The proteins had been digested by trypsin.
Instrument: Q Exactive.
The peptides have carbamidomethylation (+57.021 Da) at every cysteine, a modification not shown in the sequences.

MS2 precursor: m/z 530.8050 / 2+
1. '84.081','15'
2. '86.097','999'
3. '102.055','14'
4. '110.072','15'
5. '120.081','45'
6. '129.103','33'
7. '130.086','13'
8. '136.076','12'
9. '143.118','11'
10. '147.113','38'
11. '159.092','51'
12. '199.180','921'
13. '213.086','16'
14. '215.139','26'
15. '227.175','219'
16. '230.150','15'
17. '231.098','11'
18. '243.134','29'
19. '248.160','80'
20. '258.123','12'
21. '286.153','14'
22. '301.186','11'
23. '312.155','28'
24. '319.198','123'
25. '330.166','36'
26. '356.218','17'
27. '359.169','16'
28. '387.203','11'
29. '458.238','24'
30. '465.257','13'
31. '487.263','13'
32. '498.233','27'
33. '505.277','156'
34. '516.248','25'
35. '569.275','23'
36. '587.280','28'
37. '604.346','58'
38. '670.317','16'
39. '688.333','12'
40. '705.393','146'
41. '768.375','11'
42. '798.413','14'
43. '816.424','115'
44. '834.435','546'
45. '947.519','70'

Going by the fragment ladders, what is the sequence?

The 2+ precursor ion, m/z 530.8050, has neutral mass 1059.595 Da.

y ladder, starting at 19.018 for water plus a proton, read from the C-terminus:
y1 147.113: +128.095 = K
y2 248.160: +101.047 = T
y3 319.198: +71.038 = A
y4 505.277: +186.079 = W
y5 604.346: +99.069 = V
y6 705.393: +101.047 = T
y7 834.435: +129.042 = E
y8 947.519: +113.084 = L/I
Step from the final y ion to the whole peptide (MH+): 113.08 = L/I

In the b series, reading runs from the N-terminus and begins at a proton (1.007):
b2 227.175: +226.168 = tentatively L/I + L/I
b3 356.218: +129.043 = E

The peptide assignment is LIETVWATK, for which the calculated mass is 1059.596 Da. These steps cannot tell L from I.

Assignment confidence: very high, 99%
Fragment assignments: 84.081 [immonium K-NH3]; 86.097 [immonium L/I]; 102.055 [immonium E]; 129.103 [y1-H2O+]; 130.086 [y1-NH3+]; 147.113 [y1+]; 159.092 [immonium W]; 199.180 [a2+]; 213.086 [int. ET-H2O]; 215.139 [int. IE-CO]; 227.175 [b2+]; 230.150 [y2-H2O+]; 231.098 [int. ET]; 243.134 [int. IE]; 248.160 [y2+]; 258.123 [int. WA]; 286.153 [int. VW]; 301.186 [y3-H2O+]; 312.155 [int. ETV-H2O]; 319.198 [y3+]; 330.166 [int. ETV]; 356.218 [b3+]; 359.169 [int. WAT]; 387.203 [int. TVW]; 458.238 [int. TVWA]; 465.257 [y8-H2O++]; 487.263 [y4-H2O+]; 505.277 [y4+]; 516.248 [int. ETVW]; 604.346 [y5+]; 705.393 [y6+]; 816.424 [y7-H2O+]; 834.435 [y7+]; 947.519 [y8+]